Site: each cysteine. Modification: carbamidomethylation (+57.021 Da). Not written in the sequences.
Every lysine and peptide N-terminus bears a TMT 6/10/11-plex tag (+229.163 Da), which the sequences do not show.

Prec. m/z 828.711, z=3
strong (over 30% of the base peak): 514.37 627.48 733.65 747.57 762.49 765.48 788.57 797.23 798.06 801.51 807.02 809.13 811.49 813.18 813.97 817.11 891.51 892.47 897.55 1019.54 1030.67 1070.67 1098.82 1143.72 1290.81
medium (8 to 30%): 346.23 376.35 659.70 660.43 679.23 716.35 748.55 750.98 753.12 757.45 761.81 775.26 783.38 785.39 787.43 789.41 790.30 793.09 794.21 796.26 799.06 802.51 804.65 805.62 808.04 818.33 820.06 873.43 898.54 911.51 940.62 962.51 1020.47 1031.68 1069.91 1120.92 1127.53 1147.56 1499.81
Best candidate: FQSSSMSYGGGFGAGSCQLGGGR
Match confidence: 0.90
Alternatives: none
PTMs: only the fixed ones
Formula: C101[13C]4H159N30[15N]O35S2
Monoisotopic mass: 2483.1161 Da
Matched intensity: 36%
Bonds covered: 9 of 22
Protein's organism: Mus musculus
Observed mass: 2483.111 Da
Assignments: 346.23 y4, 733.65 b12++, 747.57 y7, 748.55 y7 13C, 750.98 y16++, 753.12 b13-H2O++, 761.81 b13++, 785.39 y17-H2O++, 788.57 b14-H2O++, 797.23 b14++, 817.11 b15-H2O++, 873.43 y9-H2O, 891.51 y9, 892.47 y9 13C, 897.55 b6, 898.54 b6 13C, 940.62 b17-H2O++, 962.51 y10, 1019.54 y11, 1020.47 y11 13C, 1069.91 b19++, 1098.82 b20++, 1147.56 b8

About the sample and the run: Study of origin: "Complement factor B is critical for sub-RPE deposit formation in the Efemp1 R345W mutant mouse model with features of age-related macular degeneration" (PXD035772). organism=Mus musculus. Proteins were subjected to digestion with trypsin. Instrument: Orbitrap Fusion Lumos, CID. The fragment scans are low resolution (about ±0.5 m/z).